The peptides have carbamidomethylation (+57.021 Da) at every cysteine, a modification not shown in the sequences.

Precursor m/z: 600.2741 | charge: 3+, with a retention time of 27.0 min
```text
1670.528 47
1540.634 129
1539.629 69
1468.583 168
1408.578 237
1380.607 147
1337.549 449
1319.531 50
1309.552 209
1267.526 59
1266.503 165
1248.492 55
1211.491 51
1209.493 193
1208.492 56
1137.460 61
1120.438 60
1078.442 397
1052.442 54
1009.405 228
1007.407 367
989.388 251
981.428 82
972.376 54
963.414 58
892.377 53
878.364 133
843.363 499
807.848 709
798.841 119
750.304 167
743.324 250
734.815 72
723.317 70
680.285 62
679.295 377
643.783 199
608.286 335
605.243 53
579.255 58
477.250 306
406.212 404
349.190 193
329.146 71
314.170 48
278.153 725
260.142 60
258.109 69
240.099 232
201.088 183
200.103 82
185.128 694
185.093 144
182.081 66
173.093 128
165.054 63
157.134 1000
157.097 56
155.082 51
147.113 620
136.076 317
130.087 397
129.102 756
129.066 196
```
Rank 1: LAEQAERYDDMAGAMK
Estimated probability: 99%
Mods: none
Chemical formula: C74H119N21O27S2
Share of listed intensity explained: 67%
Cleavages seen: 13 of 15
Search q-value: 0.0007
Annotated peaks: 129.07 = internal-AG, 129.10 = y1-H2O, 130.09 = y1-NH3, 136.08 = Y immonium, 147.11 = y1, 157.13 = a2, 173.09 = internal-AE-CO, 185.13 = b2, 200.10 = internal-QA, 201.09 = internal-AE, 240.10 = internal-EQ-H2O, 258.11 = internal-EQ, 260.14 = y2-H2O, 278.15 = y2, 314.17 = b3, 329.15 = internal-AEQ, 349.19 = y3, 406.21 = y4, 477.25 = y5, 579.26 = y10 2+, 608.29 = y6, 643.78 = y11 2+, 679.30 = y12 2+, 723.32 = y7, 734.82 = y13-NH3 2+, 743.32 = y13 2+, 798.84 = y14-H2O 2+, 807.85 = y14 2+, 843.36 = y15 2+

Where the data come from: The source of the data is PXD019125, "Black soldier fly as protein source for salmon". Source species: Salmo salar. Proteolytic enzyme: trypsin. The instrument was Q Exactive, and the fragmentation method was HCD.